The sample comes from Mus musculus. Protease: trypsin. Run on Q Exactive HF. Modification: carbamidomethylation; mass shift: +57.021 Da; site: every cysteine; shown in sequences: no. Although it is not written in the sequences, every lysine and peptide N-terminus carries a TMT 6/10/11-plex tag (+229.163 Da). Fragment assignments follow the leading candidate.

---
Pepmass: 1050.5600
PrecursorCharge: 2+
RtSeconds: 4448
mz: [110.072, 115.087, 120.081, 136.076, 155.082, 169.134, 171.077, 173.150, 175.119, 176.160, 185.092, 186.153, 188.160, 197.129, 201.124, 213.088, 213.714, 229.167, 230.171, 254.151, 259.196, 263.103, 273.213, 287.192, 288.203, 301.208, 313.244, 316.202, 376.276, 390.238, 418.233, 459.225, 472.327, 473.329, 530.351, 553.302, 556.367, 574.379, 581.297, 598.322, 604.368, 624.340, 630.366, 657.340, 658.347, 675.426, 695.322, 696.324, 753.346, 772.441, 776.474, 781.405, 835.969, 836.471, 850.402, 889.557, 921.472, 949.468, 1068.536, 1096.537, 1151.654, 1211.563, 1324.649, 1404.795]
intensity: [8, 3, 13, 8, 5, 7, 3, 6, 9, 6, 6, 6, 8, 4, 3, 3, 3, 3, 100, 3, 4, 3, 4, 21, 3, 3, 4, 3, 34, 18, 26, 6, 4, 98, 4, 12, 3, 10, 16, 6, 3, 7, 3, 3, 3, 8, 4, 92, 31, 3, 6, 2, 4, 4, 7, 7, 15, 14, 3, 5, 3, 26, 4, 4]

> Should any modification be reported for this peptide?
The answer is no.

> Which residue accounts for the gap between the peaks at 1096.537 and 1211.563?
The gap amounts to 115.026; the matching residue is aspartate (D) at residue mass 115.027.

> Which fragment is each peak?
376.276 -> y_1, 473.329 -> y_2, 574.379 -> y_3, 675.426 -> y_4, 776.474 -> y_5, 889.557 -> y_6, 1151.654 -> y_8, 1404.795 -> y_11, 287.192 -> b_1, 418.233 -> b_2, 581.297 -> b_3, 696.324 -> b_4, 753.346 -> b_5, 850.402 -> b_6, 949.468 -> b_7, 1096.537 -> b_8, 1211.563 -> b_9, 1324.649 -> b_10, 556.367 -> y_3-H2O, 259.196 -> a_1, 390.238 -> a_2, 553.302 -> a_3, 921.472 -> a_7, 1068.536 -> a_8, 155.082 -> internal GP, 169.134 -> internal PV-CO, 197.129 -> internal PV, 254.151 -> internal GPV, 263.103 -> internal FD, 459.225 -> internal PVFD, 120.081 -> immonium F, 136.076 -> immonium Y, 230.171 -> intact tag

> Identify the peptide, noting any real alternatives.
GMYDGPVFDLTTTPK
Confidence in the match: almost certain